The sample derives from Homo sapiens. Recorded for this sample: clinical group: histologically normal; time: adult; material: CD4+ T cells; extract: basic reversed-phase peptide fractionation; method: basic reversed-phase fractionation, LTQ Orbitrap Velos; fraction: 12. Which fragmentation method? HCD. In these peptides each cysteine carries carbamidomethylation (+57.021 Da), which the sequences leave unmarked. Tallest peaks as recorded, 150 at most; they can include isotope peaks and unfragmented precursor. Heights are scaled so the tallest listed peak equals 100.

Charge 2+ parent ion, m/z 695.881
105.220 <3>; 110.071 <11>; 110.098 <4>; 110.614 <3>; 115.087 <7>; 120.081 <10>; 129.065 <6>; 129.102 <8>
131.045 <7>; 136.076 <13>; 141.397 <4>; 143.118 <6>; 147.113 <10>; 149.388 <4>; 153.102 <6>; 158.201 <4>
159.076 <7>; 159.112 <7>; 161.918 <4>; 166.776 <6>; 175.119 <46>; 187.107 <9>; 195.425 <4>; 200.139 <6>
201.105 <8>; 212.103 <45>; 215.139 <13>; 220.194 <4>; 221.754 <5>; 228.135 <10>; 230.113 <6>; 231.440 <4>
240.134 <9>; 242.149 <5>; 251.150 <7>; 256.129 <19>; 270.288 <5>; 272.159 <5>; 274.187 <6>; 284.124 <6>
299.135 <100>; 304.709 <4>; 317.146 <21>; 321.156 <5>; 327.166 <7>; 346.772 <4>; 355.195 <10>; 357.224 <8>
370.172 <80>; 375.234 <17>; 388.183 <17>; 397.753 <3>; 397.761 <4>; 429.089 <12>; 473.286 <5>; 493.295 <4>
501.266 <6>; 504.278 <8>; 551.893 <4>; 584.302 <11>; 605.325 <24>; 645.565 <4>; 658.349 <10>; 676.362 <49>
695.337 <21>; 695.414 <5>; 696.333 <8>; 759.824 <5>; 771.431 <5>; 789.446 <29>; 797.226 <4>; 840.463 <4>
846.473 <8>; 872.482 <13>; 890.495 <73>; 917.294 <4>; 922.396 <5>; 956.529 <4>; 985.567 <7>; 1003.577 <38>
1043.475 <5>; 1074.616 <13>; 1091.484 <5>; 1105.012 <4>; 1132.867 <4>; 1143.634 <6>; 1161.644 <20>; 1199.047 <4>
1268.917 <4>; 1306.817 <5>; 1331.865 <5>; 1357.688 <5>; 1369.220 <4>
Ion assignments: 175.119 is y1 +R, 274.187 is y2 +V, 375.234 is y3 +T, 504.278 is y4 +E, 605.325 is y5 +T, 676.362 is y6 +A, 789.446 is y7 +L, 890.495 is y8 +T, 1003.577 is y9 +L, 1074.616 is y10 +A, 1161.644 is y11 +S, 131.045 is b1 +[Carbamyl]-S, 230.113 is b2 +V, 317.146 is b3 +S, 388.183 is b4 +A, 501.266 is b5 +L, 357.224 is y3-H2O, 658.349 is y6-H2O, 771.431 is y7-H2O, 872.482 is y8-H2O, 985.567 is y9-H2O, 1143.634 is y11-H2O, 212.103 is b2-H2O, 299.135 is b3-H2O, 370.172 is b4-H2O, 584.302 is b6-H2O, 159.076 is internal SA, 159.112 is internal VS-CO, 187.107 is internal VS, 215.139 is internal LT, 272.159 is internal SAL
Top hit: [Carbamyl]-SVSALTLATETVR (confidence 0.99)
Formula: C58H103N17O22
Calculated monoisotopic mass: 1389.7464 Da
Intensity explained: 65%
Protein: T-complex protein 1 subunit delta (CCT4, P50991)
Location: 515-527
Observed mass: 1389.747 Da